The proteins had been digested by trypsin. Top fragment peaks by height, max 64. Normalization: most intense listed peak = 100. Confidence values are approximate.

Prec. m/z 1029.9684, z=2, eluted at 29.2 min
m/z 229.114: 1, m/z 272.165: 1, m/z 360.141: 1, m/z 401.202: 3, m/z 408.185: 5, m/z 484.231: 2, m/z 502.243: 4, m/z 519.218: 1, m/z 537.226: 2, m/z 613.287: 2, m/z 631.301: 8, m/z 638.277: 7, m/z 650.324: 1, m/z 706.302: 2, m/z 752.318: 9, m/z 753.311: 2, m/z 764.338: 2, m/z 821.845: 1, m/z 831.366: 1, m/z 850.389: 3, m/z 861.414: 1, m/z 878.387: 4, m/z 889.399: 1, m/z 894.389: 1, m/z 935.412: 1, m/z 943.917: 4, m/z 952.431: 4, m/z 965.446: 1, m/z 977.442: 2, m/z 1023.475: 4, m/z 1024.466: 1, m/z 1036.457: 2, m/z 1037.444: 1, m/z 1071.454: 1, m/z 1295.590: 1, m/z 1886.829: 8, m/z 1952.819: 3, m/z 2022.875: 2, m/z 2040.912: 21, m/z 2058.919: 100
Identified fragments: {"b3": 272.17, "b4": 401.20, "y3": 408.19, "b5-18": 484.23, "b5": 502.24, "y4-18": 519.22, "y4": 537.23, "b6-18": 631.30, "y5": 638.28, "y6": 752.32, "b7": 764.34, "a8": 850.39, "b8": 878.39, "y16(2+)": 894.39, "b9": 935.41, "y17(2+)": 943.92, "y8": 952.43, "y9": 1023.48, "b10": 1036.46, "y12": 1295.59, "y17": 1886.83, "p": 2058.92}
ID: TAVETFDNGTATVNTETC(cam)K, probability 99%
PTMs: carbamidomethylation on C18 | Monoisotopic mass: 2057.9212 Da | Intensity explained: 79% | Backbone bonds with an ion: 13 of 18 | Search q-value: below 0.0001 | Measured neutral mass: 2057.922 Da | Residues the ladder does not order: T1-A2, F6-D7, T12-V13, T17-K19